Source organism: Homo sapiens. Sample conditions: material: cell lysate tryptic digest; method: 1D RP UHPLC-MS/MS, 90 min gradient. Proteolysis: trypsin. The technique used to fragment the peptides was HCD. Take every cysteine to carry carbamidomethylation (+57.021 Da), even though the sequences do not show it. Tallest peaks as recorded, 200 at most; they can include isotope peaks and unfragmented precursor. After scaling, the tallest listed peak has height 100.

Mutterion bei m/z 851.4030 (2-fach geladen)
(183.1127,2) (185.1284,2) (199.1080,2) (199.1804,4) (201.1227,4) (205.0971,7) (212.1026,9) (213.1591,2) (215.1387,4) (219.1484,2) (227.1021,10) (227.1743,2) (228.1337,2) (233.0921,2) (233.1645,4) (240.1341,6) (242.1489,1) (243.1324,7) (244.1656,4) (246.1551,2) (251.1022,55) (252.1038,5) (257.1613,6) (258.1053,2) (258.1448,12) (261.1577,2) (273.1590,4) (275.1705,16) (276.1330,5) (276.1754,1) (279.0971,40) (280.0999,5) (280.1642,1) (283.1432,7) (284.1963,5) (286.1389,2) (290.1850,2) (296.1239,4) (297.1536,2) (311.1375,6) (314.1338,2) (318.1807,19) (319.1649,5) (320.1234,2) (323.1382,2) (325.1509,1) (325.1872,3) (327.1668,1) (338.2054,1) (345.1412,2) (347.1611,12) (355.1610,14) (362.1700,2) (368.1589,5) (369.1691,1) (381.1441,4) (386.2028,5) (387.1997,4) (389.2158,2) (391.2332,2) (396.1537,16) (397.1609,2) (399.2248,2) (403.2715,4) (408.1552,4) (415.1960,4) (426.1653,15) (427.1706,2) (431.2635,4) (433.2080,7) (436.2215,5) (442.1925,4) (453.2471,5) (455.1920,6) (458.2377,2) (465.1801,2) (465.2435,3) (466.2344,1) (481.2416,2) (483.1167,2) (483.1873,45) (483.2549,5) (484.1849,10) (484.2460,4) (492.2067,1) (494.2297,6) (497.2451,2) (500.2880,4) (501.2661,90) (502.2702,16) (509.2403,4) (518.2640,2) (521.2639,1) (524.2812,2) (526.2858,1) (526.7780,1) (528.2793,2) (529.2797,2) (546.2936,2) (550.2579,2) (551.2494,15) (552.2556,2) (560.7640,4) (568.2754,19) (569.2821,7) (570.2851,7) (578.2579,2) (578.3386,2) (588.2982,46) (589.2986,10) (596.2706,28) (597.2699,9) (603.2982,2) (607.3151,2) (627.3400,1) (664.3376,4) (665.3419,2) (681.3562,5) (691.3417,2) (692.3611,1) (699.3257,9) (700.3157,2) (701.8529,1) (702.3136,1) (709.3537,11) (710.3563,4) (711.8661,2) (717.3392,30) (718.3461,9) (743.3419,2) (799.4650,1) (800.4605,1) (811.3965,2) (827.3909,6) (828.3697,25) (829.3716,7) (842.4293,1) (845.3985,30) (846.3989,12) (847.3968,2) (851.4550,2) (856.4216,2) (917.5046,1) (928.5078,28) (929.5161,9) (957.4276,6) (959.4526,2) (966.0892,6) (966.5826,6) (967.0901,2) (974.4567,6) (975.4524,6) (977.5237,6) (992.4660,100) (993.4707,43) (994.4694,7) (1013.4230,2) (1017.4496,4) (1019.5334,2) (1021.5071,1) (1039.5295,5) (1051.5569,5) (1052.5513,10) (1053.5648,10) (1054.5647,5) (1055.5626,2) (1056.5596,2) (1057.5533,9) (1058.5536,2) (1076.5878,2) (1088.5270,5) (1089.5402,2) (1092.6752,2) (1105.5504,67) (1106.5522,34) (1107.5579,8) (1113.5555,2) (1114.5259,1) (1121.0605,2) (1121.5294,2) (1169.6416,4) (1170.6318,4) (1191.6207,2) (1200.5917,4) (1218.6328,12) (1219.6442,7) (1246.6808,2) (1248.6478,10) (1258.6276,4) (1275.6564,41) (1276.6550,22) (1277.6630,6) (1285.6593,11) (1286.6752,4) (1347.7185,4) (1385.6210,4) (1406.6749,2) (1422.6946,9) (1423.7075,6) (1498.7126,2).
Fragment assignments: 275.1705: y2, 501.2661: y4, 588.2982: y5, 717.3392: y6, 845.3985: y7, 992.4660: y8, 1105.5504: y9, 1218.6328: y10, 1275.6564: y11, 711.8661: y12(2+), 279.0971: b2, 426.1653: b3, 483.1873: b4, 596.2706: b5, 709.3537: b6, 856.4216: b7, 257.1613: y2-H2O, 258.1448: y2-NH3, 386.2028: y3-H2O, 483.2549: y4-H2O, 570.2851: y5-H2O, 699.3257: y6-H2O, 700.3157: y6-NH3, 827.3909: y7-H2O, 828.3697: y7-NH3, 974.4567: y8-H2O, 1088.5270: y9-NH3, 1258.6276: y11-NH3, 408.1552: b3-H2O, 465.1801: b4-H2O, 578.2579: b5-H2O, 691.3417: b6-H2O, 251.1022: a2, 455.1920: a4, 568.2754: a5, 681.3562: a6, 199.1080: internal PE-CO, 199.1804: internal LL-CO, 205.0971: internal FG, 227.1021: internal PE, 227.1743: internal LL, 233.1645: internal LF-CO, 261.1577: internal LF, 276.1330: internal FQ, 283.1432: internal YF-CO, 284.1963: internal GLL, 296.1239: internal ESP-H2O, 311.1375: internal YF, 314.1338: internal ESP, 318.1807: internal FGL, 345.1412: internal QES, 355.1610: internal PEQ, 368.1589: internal YFG, 389.2158: internal LFQ, 431.2635: internal FGLL, 442.1925: internal QESP, 481.2416: internal YFGL, 492.2067: internal FQES, 518.2640: internal LFQE, 252.1038: a2+i, 276.1754: y2+i, 280.0999: b2+i, 427.1706: b3+i, 502.2702: y4+i, 569.2821: a5+i, 589.2986: y5+i, 597.2699: b5+i, 710.3563: b6+i, 718.3461: y6+i, 829.3716: y7-NH3+i, 846.3989: y7+i, 847.3968: y7+2i, 975.4524: y8-H2O+i, 993.4707: y8+i, 994.4694: y8+2i, 1106.5522: y9+i, 1107.5579: y9+2i, 1219.6442: y10+i, 1276.6550: y11+i, 1277.6630: y11+2i
Top hit: DYFGLLFQESPEQK isolated at M+1
Match confidence: high, 90%
PTMs: none
From protein: Band 4.1-like protein 2 (EPB41L2, O43491)
Location: 257-270
Order not shown by the fragments: D1-Y2, P11-E12, Q13-K14